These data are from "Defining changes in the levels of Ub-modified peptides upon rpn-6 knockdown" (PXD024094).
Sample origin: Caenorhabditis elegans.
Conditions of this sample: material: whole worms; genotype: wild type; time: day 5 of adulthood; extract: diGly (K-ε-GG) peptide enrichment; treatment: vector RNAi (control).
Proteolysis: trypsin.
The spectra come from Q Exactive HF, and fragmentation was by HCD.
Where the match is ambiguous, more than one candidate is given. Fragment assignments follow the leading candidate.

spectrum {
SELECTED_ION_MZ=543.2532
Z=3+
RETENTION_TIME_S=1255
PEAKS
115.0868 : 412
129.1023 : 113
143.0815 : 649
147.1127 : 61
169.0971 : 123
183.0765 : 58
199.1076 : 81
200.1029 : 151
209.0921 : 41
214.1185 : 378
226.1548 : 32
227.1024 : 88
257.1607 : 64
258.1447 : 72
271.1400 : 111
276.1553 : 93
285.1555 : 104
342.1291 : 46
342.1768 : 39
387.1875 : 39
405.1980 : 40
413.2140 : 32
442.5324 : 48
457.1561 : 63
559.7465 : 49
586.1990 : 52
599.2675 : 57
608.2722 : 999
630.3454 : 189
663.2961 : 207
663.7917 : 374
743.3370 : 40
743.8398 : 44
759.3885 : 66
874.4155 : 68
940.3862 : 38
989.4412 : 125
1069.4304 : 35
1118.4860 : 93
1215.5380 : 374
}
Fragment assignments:
mz,ion
147.1127,y1+
276.1553,y2+
405.1980,y3+
630.3454,y5+
759.3885,y6+
874.4155,y7+
989.4412,y8+
1118.4860,y9+
559.7465,y9++
1215.5380,y10+
608.2722,y10++
743.3370,y13++
143.0815,b2+
214.1185,b3+
285.1555,b4+
413.2140,b5+
129.1023,y1-H2O+
258.1447,y2-H2O+
387.1875,y3-H2O+
599.2675,y10-H2O++
663.2961,y11-H2O++
663.7917,y11-NH3++
115.0868,a2+
257.1607,a4+
199.1076,internal PE-CO
200.1029,internal AQ
209.0921,internal PE-H2O
226.1548,internal PK
227.1024,internal PE
271.1400,internal AAQ
342.1291,internal PED
342.1768,internal AAAQ
457.1561,internal PEDD
586.1990,internal PEDDE
743.8398,y13++ iso1
Top hit: AAAAQPEDDEPKEEK
Confidence in the match: firm, 99%
Not ruled out: none in contention
Elemental formula: C67H106N18O29
Calculated monoisotopic mass: 1626.7373 Da
Precursor error: +0.3 ppm
Share of listed intensity explained: 95%
Cleavages seen: 12 of 14
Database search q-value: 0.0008
Neutral mass: 1626.738 Da
Termini: one end was not made by the enzyme
Order taken from the database: P11-K12